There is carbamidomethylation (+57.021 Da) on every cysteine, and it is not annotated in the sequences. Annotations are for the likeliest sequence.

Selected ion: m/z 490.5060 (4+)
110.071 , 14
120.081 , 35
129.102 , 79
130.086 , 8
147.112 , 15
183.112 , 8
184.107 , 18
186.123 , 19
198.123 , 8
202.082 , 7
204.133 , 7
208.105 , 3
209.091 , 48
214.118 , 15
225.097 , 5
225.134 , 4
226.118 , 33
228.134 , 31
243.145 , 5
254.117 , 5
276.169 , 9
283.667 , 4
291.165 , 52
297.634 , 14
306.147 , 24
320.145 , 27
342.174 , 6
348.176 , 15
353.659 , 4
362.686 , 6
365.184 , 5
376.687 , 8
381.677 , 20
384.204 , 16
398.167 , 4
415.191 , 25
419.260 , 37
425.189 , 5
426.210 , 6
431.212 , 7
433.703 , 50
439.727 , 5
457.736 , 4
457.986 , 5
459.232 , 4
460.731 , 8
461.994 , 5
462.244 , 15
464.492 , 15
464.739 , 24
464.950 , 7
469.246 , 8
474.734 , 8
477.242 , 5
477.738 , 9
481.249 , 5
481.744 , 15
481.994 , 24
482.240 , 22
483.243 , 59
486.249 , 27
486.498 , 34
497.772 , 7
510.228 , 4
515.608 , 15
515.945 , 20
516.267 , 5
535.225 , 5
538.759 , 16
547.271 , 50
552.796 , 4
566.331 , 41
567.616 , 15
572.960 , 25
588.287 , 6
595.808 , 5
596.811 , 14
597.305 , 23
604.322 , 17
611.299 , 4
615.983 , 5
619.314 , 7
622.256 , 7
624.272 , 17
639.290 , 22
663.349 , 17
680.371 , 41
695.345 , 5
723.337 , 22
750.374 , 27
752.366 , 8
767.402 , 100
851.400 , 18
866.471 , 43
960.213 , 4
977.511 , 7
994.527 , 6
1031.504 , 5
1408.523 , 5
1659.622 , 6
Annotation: imm(H) at 110.071; imm(F) at 120.081; y1-H2O at 129.102; y1-NH3 at 130.086; y1 at 147.112; y2-H2O at 186.123; int SN at 202.082; y2 at 204.133; int NV at 214.118; int SH at 225.097; b2-H2O at 225.134; b2-NH3 at 226.118; int LN at 228.134; b2 at 243.145; int FK at 276.169; y5²⁺ at 283.667; y3 at 291.165; b6²⁺ at 320.145; int NVQ at 342.174; b10³⁺ at 365.184; b7²⁺ at 376.687; y7²⁺ at 384.204; b4-NH3 at 398.167; b4 at 415.191; y4 at 419.260; b8-NH3²⁺ at 425.189; b8²⁺ at 433.703; y17⁴⁺ at 461.994; b9-NH3²⁺ at 474.734; int SNFK at 477.242; b9²⁺ at 483.243; prec-NH3⁴⁺ at 486.249; prec-NH3⁴⁺+i at 486.498; y9²⁺ at 497.772; y14³⁺ at 515.608; y14³⁺+i at 515.945; b10-NH3²⁺ at 538.759; b10²⁺ at 547.271; y5 at 566.331; y16³⁺ at 572.960; b11-NH3²⁺ at 588.287; y11-NH3²⁺ at 595.808; b11²⁺ at 596.811; y11²⁺ at 604.322; b6-NH3 at 622.256; b6 at 639.290; y6-NH3 at 663.349; y6 at 680.371; y7-NH3 at 750.374; b7 at 752.366; y7 at 767.402; y8 at 866.471; y9-NH3 at 977.511; y9 at 994.527
Hits:
1. NKGDSHLNVQVSNFKSGK - firm, 99%
Mods: none
Elemental formula: C83H135N27O28
Precursor error: -1.1 ppm
Matched intensity: 69%
Bond coverage: 15 of 17
Stretches of unproven order: G3-D4, S5-H6

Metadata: Material from Homo sapiens was analysed. Digestion was done with trypsin. The technique used to fragment the peptides was HCD.